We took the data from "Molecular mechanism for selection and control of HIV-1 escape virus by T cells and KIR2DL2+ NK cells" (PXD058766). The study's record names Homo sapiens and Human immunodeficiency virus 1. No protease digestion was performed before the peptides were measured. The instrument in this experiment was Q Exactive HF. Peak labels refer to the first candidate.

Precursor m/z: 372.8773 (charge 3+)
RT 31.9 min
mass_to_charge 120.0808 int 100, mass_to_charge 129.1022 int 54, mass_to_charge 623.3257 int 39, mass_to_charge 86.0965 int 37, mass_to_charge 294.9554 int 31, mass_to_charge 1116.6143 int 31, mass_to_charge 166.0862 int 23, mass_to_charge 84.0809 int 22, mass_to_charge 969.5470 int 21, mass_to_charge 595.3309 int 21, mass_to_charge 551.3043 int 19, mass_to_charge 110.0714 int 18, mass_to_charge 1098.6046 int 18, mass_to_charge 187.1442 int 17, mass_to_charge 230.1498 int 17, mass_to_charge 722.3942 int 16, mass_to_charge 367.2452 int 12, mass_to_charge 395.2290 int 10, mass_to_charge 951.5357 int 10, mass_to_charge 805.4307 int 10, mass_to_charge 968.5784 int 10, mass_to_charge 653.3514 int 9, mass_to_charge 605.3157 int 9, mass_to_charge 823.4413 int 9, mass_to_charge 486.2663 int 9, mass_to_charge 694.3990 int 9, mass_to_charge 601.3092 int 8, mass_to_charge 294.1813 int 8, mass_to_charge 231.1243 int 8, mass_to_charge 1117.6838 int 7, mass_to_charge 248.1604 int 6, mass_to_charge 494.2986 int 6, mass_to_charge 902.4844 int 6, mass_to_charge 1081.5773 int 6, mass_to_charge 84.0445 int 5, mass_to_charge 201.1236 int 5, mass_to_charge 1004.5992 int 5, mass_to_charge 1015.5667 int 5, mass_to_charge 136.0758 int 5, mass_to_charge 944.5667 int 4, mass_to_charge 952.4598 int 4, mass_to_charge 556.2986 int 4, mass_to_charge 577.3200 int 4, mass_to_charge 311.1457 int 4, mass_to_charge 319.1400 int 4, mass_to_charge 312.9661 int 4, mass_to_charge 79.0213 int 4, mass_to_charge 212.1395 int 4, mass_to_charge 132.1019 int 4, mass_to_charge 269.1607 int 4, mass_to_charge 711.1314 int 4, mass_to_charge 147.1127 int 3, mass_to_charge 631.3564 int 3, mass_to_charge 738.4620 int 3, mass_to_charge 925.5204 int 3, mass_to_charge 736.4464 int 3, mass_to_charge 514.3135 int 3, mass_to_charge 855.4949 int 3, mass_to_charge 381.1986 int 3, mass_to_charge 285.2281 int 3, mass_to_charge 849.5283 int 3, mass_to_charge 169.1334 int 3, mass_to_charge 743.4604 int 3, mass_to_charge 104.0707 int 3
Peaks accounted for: 166.0862 (y1 +F); 294.1813 (y2 +K); 395.2290 (y3 +T); 494.2986 (y4 +V); 631.3564 (y5 +H); 902.4844 (y7 +RD); 1015.5667 (y8 +I); 486.2663 (b4); 623.3257 (b5 +H); 722.3942 (b6 +V); 823.4413 (b7 +T); 951.5357 (b8 +K); 605.3157 (b5-18); 805.4307 (b7-18); 187.1442 (a2); 595.3309 (a5); 694.3990 (a6); 1116.6143 (precursor); 201.1236 (int. VT); 212.1395 (int. TK-18); 230.1498 (int. TK); 84.0809 (K-17 immonium); 86.0965 (L/I immonium); 110.0714 (H immonium); 120.0808 (F immonium)
Interpretation: TIRDHVTKF (prob. 99%)
PTMs: none; Formula: C50H81N15O14; Theoretical neutral mass: 1115.6087 Da; Mass error: +1.2 ppm; Matched intensity: 60%; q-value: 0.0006; From protein: Centrosomal protein of 170 kDa (CEP170, Q5SW79); Protein positions: 293-301; Measured neutral mass: 1115.610 Da